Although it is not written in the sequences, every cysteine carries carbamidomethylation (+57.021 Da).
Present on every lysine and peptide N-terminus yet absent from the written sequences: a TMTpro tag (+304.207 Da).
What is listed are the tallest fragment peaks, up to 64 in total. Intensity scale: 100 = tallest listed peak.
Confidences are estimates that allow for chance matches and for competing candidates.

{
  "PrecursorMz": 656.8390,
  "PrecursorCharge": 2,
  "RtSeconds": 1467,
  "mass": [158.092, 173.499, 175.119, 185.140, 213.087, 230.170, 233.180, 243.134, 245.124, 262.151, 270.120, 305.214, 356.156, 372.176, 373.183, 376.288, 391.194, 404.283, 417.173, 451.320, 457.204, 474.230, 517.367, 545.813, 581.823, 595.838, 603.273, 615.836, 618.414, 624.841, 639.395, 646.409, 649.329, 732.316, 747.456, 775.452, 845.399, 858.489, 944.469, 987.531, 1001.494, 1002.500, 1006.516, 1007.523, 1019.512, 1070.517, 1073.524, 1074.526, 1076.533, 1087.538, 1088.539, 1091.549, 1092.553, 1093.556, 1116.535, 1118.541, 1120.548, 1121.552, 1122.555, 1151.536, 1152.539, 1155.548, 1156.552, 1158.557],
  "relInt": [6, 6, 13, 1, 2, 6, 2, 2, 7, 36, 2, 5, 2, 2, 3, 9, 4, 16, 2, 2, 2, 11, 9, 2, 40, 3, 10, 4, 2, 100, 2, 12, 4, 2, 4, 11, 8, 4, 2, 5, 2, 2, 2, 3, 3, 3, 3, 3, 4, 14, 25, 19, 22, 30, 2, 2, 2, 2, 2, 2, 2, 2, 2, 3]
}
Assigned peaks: 175.119 is y1, 262.151 is y2, 391.194 is y3, 404.283 is b1, 517.367 is b2, 646.409 is b3, 775.452 is b4, 158.092 is y1-NH3, 245.124 is y2-NH3, 373.183 is y3-H2O, 474.230 is y4-CH4SO, 603.273 is y5-CH4SO, 732.316 is y6-CH4SO, 845.399 is y7-CH4SO, 858.489 is b5-CH4SO, 987.531 is b6-CH4SO, 1120.548 is b7-H2O, 376.288 is a1, 618.414 is a3, 747.456 is a4, 624.841 is parent-CH4SO^2, 372.176 is internal LEE, 305.214 is tag ion, 1121.552 is b7-H2O iso1, 1122.555 is b7-H2O iso2
Best match: VLEEM[+15.9949]ESR
Conf.: almost certain
PTMs: oxidation on M5; Formula: C48[13C]7H94N12[15N]2O20S; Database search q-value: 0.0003; Protein match: Protein lin-7 homolog C (Lin7c, Q792I0); Location: 177-184; Species: Rattus norvegicus; Neutral mass: 1311.663 Da; Order taken from the database: none

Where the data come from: The analysed material came from Rattus norvegicus. Conditions of this sample: material: whole brain. The digest was prepared with trypsin. MS2 spectra: HCD, acquired on Orbitrap Fusion.